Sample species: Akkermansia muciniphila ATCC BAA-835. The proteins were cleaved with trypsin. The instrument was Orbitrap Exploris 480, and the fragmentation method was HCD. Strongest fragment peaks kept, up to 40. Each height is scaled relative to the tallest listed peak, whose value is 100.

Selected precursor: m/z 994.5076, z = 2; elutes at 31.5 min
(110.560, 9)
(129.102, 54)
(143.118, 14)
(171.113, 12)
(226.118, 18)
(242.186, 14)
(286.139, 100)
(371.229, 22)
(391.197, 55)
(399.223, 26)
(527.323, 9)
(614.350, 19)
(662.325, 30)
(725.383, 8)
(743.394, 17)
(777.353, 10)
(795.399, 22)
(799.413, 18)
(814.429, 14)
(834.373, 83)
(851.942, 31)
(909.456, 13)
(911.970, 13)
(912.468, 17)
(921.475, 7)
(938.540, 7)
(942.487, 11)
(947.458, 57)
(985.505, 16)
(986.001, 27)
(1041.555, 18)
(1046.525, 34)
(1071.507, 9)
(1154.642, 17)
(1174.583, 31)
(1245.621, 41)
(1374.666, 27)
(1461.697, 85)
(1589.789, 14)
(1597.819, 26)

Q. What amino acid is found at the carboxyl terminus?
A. F, phenylalanine.

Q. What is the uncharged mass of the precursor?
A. Neutral mass: 1987.001 Da; formula: (m/z − 1.00728) × 2.

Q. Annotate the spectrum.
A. y3 +PQF (391.197); y5 +RD (662.325); y6 +D (777.353); y7 +G (834.373); y8 +I (947.458); y9 +V (1046.525); y10 +Q (1174.583); y11 +A (1245.621); y12 +E (1374.666); y13 +S (1461.697); y14 +K (1589.789); y14++ (795.399); y15++ +L (851.942); y16++ +D (909.456); b2 +GI (171.113); b3 +D (286.139); b4 +L (399.223); b5 +K (527.323); b6 +S (614.350); b7 +E (743.394); b8 +A (814.429); b9 +Q (942.487); b10 +V (1041.555); b11 +I (1154.642); b15 (1597.819); b15++ (799.413); b17++ +PQ (911.970); b7-H2O (725.383); a2 (143.118); a4 (371.229); parent-H2O++ (985.505); parent-NH3++ (986.001); int. PQ (226.118); int. LK (242.186); b17++ isotope (912.468)

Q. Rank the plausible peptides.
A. GIDLKSEAQVIGDRDPQF
Confidence: 99%
Close rivals: nothing close

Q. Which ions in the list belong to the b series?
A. b2, b3, b4, b5, b6, b7, b8, b9, b10, b11, b15 and b17.

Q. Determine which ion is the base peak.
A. mz=286.139; ion=b3; description=the first 3 residues (GID), charge 1+

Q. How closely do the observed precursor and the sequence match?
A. A theoretical m/z of 994.5078 puts the error at -0.2 ppm.

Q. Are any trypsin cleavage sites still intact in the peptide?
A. Total missed: 2 (after K5 and R14).